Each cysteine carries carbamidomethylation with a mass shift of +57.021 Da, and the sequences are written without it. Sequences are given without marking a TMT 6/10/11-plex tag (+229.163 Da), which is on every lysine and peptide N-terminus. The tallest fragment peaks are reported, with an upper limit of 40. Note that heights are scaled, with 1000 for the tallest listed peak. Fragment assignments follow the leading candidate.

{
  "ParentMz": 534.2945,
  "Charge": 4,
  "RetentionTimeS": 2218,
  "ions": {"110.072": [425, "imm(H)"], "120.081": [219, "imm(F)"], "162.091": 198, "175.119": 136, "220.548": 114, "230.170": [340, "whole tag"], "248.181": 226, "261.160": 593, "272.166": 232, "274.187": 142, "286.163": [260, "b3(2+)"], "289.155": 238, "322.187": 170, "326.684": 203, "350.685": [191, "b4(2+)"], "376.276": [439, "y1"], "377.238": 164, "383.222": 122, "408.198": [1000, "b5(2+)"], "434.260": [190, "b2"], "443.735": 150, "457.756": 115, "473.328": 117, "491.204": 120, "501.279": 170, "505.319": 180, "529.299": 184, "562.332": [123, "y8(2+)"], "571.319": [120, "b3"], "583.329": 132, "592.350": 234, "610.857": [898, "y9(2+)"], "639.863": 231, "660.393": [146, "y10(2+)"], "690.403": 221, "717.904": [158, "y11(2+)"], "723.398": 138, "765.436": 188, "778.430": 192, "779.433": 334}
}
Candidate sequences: {"GFHEDVPTSPVVIEK + a sodium ion in place of a proton (+21.982 Da) (site open)": 0.90}
Source protein: Peptidyl-prolyl cis-trans isomerase (DQK91_13700, A0A6P1ZFC3)
Residues: 145-159
Measured neutral mass: 2133.149 Da

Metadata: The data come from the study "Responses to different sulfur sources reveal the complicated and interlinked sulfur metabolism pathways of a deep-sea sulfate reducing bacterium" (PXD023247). Sample from Oceanidesulfovibrio marinus. Proteins were digested with trypsin. Fragment spectra were generated by HCD and measured on Q Exactive Plus.